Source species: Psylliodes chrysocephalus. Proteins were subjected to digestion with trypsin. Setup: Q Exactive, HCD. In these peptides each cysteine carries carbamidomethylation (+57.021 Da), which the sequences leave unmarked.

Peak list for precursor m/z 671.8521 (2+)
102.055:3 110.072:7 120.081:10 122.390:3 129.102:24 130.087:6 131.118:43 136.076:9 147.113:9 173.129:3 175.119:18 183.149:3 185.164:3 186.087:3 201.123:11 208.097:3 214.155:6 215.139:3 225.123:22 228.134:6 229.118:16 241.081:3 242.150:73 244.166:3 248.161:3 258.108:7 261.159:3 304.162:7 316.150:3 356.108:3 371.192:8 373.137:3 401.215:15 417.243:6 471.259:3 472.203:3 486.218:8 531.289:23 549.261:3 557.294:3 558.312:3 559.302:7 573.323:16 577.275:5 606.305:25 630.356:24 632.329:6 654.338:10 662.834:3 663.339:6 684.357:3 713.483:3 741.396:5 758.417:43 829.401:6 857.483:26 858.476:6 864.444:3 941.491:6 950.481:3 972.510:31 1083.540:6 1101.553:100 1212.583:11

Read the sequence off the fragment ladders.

The 2+ precursor ion, m/z 671.8521, has neutral mass 1341.690 Da.

y-ion ladder, read starting at the C-terminus, from H2O plus a proton (19.018):
y1 175.119: +156.101 = R
y2 304.162: +129.043 = E
y3 417.243: +113.081 = L/I
y4 531.289: +114.046 = N
y5 630.356: +99.067 = V
y6 758.417: +128.061 = Q
y7 857.483: +99.066 = V
y8 972.510: +115.027 = D
y9 1101.553: +129.043 = E
Step from the last y ion to MH+: 241.14 = possibly L/I + Q

The b series goes from the N-terminus, and its starting value is a proton (1.007):
b2 242.150: +241.143 = possibly L/I + Q
b3 371.192: +129.042 = E
b4 486.218: +115.026 = D

That gives [241.143]EDVQVNLER; these steps do not settle the rest. Each L may be isoleucine.

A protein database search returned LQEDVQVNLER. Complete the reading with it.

- LQ: calculated 241.143, observed 241.143
The peptide's calculated mass is 1341.689 Da.

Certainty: 0.99
Assignments: 102.06 = imm. E, 175.12 = y1, 214.16 = a2, 225.12 = b2-NH3, 228.13 = VQ internal, 242.15 = b2, 258.11 = QE internal, 304.16 = y2, 371.19 = b3, 373.14 = QED internal, 417.24 = y3, 472.20 = QEDV internal, 486.22 = b4, 531.29 = y4, 606.31 = y10-H2O(2+), 630.36 = y5, 663.34 = precursor-NH3(2+), 758.42 = y6, 857.48 = y7, 972.51 = y8, 1083.54 = y9-H2O, 1101.55 = y9, 1212.58 = y10-NH3